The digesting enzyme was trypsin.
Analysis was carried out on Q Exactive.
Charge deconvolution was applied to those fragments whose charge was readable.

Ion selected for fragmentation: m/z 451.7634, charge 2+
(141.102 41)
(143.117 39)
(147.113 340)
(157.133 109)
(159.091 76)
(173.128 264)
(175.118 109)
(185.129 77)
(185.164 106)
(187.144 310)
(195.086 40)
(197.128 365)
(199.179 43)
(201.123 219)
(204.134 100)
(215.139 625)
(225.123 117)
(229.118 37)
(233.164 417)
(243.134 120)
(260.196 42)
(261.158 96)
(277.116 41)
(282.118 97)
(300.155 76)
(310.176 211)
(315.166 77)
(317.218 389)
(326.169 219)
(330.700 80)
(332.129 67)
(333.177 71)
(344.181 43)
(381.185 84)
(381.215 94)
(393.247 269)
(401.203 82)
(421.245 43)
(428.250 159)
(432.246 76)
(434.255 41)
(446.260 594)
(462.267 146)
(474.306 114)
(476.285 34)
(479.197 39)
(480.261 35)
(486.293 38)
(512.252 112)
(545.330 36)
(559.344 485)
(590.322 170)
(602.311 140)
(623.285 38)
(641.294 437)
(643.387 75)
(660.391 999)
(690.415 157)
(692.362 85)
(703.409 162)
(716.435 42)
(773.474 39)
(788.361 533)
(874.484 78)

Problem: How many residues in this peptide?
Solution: 8 amino acid residues.

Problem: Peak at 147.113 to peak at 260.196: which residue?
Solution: Observed 113.083, residue mass 113.084, matched to leucine or isoleucine (L/I).

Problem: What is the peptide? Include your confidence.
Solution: ELTLEGIK, very strong

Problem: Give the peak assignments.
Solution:
y1+ 147.113
a2+ 215.139
b2-H2O+ 225.123
b2+ 243.134
y2+ 260.196
int. LEG 300.155
y3+ 317.218
b3-H2O+ 326.169
y6++ 330.700
b3+ 344.181
int. TLEG 401.203
y4-H2O+ 428.250
y4+ 446.260
y5+ 559.344
y6+ 660.391
y7+ 773.474

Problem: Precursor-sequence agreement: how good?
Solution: m/z (calc) = 451.7633; error = +0.2 ppm.

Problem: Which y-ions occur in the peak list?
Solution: y1, y2, y3, y4, y5, y6 and y7.

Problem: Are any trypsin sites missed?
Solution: Count: 0.

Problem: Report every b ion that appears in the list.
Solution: b2 and b3.